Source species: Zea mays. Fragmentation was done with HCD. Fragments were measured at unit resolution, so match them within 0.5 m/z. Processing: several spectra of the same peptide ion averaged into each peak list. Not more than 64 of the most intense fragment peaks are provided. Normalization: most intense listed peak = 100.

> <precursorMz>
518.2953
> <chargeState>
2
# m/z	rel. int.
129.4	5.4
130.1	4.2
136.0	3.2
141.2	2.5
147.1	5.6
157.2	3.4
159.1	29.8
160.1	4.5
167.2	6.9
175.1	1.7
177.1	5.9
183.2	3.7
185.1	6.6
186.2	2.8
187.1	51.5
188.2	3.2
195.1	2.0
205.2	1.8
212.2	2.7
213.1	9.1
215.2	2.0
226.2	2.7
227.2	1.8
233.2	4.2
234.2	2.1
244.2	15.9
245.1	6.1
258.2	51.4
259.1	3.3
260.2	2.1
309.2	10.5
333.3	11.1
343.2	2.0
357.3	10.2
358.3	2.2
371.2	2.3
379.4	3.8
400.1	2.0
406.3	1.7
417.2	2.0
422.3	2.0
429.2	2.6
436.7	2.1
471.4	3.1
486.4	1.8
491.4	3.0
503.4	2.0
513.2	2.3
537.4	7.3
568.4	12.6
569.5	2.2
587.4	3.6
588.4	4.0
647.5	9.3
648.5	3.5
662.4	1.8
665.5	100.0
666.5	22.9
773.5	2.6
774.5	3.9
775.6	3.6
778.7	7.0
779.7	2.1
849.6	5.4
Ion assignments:
m/z 665.5: y6
m/z 187.1: b2
m/z 258.2: b3
m/z 159.1: a2
m/z 666.5: y6+i
m/z 568.4: y5
m/z 333.3: y6²⁺
m/z 357.3: y3
m/z 647.5: y6-H2O
m/z 537.4: a6
m/z 147.1: y1
m/z 849.6: y8
m/z 130.1: y1-NH3
m/z 471.4: y4
m/z 371.2: b4
m/z 358.3: y3+i
m/z 569.5: y5+i
m/z 343.2: a4
Plausible peptides: {"DAALPPNPLK": "75%", "DAALPPNLPK": "20%"}
The order of two neighbouring residues is in doubt.